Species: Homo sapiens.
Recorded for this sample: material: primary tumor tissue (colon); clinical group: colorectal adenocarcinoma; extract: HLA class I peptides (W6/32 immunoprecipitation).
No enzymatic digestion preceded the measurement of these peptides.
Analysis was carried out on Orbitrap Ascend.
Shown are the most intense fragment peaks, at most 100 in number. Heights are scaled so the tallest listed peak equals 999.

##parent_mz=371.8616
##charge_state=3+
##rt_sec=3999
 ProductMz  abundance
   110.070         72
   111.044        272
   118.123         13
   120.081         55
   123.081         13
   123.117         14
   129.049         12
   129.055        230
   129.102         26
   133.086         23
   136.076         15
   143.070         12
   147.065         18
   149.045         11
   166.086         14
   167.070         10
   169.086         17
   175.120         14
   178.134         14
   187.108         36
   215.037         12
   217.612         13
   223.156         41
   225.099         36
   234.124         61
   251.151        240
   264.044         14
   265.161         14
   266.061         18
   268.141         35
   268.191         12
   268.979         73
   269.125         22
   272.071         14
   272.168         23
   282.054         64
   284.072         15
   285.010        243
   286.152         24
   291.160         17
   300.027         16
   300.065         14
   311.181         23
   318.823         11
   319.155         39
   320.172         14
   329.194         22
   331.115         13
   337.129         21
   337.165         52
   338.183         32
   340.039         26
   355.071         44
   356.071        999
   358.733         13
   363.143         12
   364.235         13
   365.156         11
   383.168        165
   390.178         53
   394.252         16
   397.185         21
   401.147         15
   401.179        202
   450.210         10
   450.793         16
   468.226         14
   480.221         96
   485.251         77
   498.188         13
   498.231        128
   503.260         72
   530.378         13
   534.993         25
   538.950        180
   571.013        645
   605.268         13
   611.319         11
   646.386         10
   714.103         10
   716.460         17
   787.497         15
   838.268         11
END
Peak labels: 166.09 y1; 390.18 y3; 503.26 y4; 286.15 b2; 401.18 b3; 498.23 b4; 611.32 b5; 485.25 y4-H2O; 268.14 b2-H2O; 269.13 b2-NH3; 383.17 b3-H2O; 480.22 b4-H2O; 320.17 int. LHS-H2O; 338.18 int. LHS; 364.24 int. LLH; 110.07 imm H; 120.08 imm F
Proposed peptide: ERDPLLHSF (confident, 99%)
Intensity explained: 21% | Bond coverage: 6 of 8 | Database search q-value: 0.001 | Taxon: Homo sapiens | Residues the ladder does not order: E1-R2, H7-S8